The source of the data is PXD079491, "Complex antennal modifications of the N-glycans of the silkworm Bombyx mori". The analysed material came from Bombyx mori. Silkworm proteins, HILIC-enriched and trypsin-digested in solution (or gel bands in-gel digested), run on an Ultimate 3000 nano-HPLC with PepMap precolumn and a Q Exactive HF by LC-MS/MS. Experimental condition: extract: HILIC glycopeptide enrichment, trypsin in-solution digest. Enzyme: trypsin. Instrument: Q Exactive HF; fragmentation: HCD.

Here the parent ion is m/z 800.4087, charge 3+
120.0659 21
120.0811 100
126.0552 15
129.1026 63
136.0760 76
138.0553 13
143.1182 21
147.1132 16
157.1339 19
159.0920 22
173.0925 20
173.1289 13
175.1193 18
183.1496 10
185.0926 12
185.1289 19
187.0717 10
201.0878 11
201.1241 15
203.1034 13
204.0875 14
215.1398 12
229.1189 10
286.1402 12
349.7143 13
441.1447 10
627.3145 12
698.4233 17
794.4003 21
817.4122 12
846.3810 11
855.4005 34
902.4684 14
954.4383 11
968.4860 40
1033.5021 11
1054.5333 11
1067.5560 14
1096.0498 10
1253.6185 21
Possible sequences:
1. VIHDNFEIVEGLMTTVHATTAT: 90%
Theoretical neutral mass: 2398.1839 Da
Intensity explained: 51%
Bonds covered: 8 of 21
Neutral mass: 2398.204 Da
Termini: one end was not made by the enzyme
Peaks accounted for:
120.0659 21 y(1)
120.0811 100 imm(F)
126.0552 15 none
129.1026 63 none
136.0760 76 none
138.0553 13 none
143.1182 21 none
147.1132 16 none
157.1339 19 none
159.0920 22 none
173.0925 20 y(2)-H2O
173.1289 13 int TV-CO
175.1193 18 none
183.1496 10 none
185.0926 12 int TT-H2O
185.1289 19 none
187.0717 10 int EG
201.0878 11 none
201.1241 15 int TV
203.1034 13 int TT
204.0875 14 none
215.1398 12 none
229.1189 10 int VE
286.1402 12 int VEG
349.7143 13 none
441.1447 10 none
627.3145 12 b(11)++
698.4233 17 none
794.4003 21 precursor-H2O+++
817.4122 12 none
846.3810 11 none
855.4005 34 b(7)
902.4684 14 y(9)
954.4383 11 none
968.4860 40 b(8)
1033.5021 11 y(10)
1054.5333 11 b(19)++
1067.5560 14 b(9)
1096.0498 10 b(20)-H2O++
1253.6185 21 b(11)